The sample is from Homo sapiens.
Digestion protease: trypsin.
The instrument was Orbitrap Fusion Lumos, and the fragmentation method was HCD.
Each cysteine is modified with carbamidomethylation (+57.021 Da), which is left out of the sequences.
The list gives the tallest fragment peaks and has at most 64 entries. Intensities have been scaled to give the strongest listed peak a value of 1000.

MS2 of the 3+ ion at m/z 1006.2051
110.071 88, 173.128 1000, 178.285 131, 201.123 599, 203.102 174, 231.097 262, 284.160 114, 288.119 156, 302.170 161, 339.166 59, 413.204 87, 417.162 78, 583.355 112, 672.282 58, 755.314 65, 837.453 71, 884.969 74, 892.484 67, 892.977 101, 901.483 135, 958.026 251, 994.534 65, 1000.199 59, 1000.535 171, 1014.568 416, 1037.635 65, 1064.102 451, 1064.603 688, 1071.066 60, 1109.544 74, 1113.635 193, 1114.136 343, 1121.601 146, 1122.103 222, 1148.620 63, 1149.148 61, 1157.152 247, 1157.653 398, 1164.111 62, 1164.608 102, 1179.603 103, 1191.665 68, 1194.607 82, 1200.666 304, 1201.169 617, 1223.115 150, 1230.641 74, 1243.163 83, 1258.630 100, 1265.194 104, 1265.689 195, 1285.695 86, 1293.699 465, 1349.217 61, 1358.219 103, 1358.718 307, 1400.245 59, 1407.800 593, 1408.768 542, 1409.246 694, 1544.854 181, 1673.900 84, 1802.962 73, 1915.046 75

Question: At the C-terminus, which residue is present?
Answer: That is lysine (K).

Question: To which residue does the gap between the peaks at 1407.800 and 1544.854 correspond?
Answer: The distance between the peaks is 137.054, which fits the residue mass of histidine (H), 137.059.

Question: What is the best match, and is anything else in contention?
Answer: TVTEGESSVVLLQEHPCLVELLSHVLK
Confidence: 0.99

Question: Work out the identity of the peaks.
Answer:
| m/z | ion |
|---|---|
| 583.355 | y5 |
| 1037.635 | y9 |
| 1407.800 | y12 |
| 1544.854 | y13 |
| 1673.900 | y14 |
| 837.453 | y14^2 |
| 901.483 | y15^2 |
| 1915.046 | y16 |
| 958.026 | y16^2 |
| 1014.568 | y17^2 |
| 1064.102 | y18^2 |
| 1113.635 | y19^2 |
| 1157.152 | y20^2 |
| 1200.666 | y21^2 |
| 1265.194 | y22^2 |
| 1293.699 | y23^2 |
| 1358.219 | y24^2 |
| 201.123 | b2 |
| 302.170 | b3 |
| 892.484 | y15-H2O^2 |
| 892.977 | y15-NH3^2 |
| 1191.665 | y21-H2O^2 |
| 1349.217 | y24-H2O^2 |
| 284.160 | b3-H2O |
| 413.204 | b4-H2O |
| 173.128 | a2 |
| 1000.199 | precursor-H2O^3 |
| 1000.535 | precursor-NH3^3 |
| 203.102 | int TE-CO |
| 231.097 | int TE |
| 288.119 | int TEG |
| 417.162 | int TEGE |
| 110.071 | imm. H |
| 1064.603 | y18^2 isotope |
| 1114.136 | y19^2 isotope |
| 1157.653 | y20^2 isotope |
| 1201.169 | y21^2 isotope |
| 1265.689 | y22^2 isotope |
| 1358.718 | y24^2 isotope |

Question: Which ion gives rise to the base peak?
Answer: The peak at m/z 173.128 is assigned to a2, which represents the first 2 residues (TV), charge 1+, minus CO.

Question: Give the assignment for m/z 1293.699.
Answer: m/z 1293.699: y23^2, the last 23 residues (GESSVVLLQEHPCLVELLSHVLK), charge 2+.

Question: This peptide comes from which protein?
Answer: Integrator complex assembly factor BRAT1 (BRAT1, Q6PJG6), residues 38 to 64.